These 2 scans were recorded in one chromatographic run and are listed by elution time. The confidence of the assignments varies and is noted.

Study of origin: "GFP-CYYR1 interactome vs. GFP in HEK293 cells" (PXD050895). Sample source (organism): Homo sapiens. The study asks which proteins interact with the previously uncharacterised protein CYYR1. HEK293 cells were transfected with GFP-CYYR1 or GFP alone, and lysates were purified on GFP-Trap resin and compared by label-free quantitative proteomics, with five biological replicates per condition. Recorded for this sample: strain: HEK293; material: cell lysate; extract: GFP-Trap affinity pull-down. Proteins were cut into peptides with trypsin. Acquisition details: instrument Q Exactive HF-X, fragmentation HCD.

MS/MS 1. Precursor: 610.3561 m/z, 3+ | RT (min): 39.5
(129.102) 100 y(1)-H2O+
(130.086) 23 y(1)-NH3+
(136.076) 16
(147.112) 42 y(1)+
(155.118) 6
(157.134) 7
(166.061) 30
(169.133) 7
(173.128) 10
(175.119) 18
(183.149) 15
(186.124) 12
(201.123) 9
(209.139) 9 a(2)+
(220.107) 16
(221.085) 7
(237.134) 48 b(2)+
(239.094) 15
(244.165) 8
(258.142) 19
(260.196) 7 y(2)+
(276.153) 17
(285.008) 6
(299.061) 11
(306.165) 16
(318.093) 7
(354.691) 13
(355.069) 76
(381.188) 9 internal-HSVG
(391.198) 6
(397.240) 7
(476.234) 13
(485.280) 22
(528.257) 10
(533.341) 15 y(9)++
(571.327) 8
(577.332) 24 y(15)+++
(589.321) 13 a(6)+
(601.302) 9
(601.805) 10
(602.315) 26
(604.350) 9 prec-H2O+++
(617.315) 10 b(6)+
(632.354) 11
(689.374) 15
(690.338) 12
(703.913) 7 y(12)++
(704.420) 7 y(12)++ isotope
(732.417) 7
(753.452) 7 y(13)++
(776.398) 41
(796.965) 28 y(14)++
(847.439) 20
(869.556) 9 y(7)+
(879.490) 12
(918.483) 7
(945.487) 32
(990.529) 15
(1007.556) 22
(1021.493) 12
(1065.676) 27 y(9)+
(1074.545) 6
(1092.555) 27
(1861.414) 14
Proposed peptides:
* VHSVGHFPVSIR[Dimethyl]QPLK - 0.85
* another sequence or form - 0.15
Order not fixed by the main ion series: G5-H6, P8-V9, S10-P14

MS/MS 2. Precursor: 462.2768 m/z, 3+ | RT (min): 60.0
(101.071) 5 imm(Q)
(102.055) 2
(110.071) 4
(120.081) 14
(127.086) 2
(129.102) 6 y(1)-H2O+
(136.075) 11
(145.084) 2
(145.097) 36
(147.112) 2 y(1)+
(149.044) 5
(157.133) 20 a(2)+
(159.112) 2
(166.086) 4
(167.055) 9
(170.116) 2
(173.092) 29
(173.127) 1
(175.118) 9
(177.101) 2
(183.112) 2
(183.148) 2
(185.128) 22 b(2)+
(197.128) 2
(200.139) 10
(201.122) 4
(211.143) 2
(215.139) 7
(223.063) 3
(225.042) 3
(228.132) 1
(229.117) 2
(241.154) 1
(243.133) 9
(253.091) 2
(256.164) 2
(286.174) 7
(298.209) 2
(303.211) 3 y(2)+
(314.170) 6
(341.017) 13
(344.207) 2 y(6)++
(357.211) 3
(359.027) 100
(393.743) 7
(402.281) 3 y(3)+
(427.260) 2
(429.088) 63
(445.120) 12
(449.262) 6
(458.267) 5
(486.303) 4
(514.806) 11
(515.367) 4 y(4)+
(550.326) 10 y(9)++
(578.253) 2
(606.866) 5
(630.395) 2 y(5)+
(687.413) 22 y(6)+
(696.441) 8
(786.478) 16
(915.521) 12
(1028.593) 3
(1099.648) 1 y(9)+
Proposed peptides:
* LAVRQQGDLVRK with an M+2 precursor - 0.75
* LAVRQ[Deamidated]QGDLVRK with an M+1 precursor - 0.05
* LAVRQQ[Deamidated]GDLVRK with an M+1 precursor - 0.05